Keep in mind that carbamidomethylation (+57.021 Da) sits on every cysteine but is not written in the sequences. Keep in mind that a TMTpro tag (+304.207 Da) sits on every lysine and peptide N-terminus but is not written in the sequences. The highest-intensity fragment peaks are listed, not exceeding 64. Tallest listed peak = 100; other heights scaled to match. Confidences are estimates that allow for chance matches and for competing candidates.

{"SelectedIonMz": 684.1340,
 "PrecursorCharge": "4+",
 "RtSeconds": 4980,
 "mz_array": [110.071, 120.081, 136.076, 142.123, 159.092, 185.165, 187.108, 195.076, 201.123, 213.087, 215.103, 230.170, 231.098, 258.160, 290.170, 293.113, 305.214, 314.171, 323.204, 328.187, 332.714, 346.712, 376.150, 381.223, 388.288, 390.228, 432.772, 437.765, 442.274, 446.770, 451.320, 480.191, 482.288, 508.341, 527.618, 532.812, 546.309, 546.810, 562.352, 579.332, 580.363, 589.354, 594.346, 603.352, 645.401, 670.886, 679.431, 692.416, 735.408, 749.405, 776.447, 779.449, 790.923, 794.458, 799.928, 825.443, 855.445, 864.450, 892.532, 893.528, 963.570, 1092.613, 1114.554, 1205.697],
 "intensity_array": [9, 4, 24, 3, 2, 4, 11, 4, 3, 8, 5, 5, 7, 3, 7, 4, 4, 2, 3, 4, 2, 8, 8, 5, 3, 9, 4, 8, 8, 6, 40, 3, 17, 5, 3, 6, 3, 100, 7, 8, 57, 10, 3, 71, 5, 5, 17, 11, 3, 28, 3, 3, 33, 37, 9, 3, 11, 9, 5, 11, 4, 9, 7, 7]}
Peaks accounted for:
451.320,y(1)+
580.363,y(2)+
679.431,y(3)+
794.458,y(4)+
893.528,y(5)+
442.274,b(1)+
579.332,b(2)+
290.170,b(2)++
692.416,b(3)+
346.712,b(3)++
779.449,b(4)+
390.228,b(4)++
892.532,b(5)+
446.770,b(5)++
963.570,b(6)+
482.288,b(6)++
1092.613,b(7)+
546.810,b(7)++
1205.697,b(8)+
603.352,b(8)++
749.405,b(10)++
799.928,b(11)++
864.450,b(12)++
562.352,y(2)-H2O+
776.447,y(4)-H2O+
381.223,b(4)-H2O++
437.765,b(5)-H2O++
594.346,b(8)-H2O++
790.923,b(11)-H2O++
855.445,b(12)-H2O++
187.108,VD-CO internal
201.123,IS internal
213.087,ET-H2O internal
215.103,VD internal
231.098,ET internal
293.113,YE internal
314.171,IAE internal
328.187,LVD internal
110.071,Imm-H
136.076,Imm-Y
305.214,tag ion
First choice: HHISIAEIYETELVDVEK
Match confidence: 90%
Mods: only the fixed ones | Chemical formula: C111[13C]14H199N25[15N]4O38 | Monoisotopic mass: 2732.4882 Da | Error: +6.8 ppm | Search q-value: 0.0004 | Organism: Mus musculus | Observed mass: 2732.507 Da

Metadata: Organisms in this study: Acyrthosiphon pisum and Mus musculus. Experimental condition: material: tissue membrane protein fraction (pooled TMT mix of six tissues); tmt channels: kidney, heart, brain, liver, brown adipose tissue, white adipose tissue (2 replicates each), tissue mixture; extract: SDC-ACE enriched de-palmitoylated peptides; method: TMTpro labelling, high pH RP fractionation, Orbitrap Exploris 480, HCD; fraction: high pH fraction 04. Enzymatic digestion was performed using trypsin. Fragmentation technique: HCD.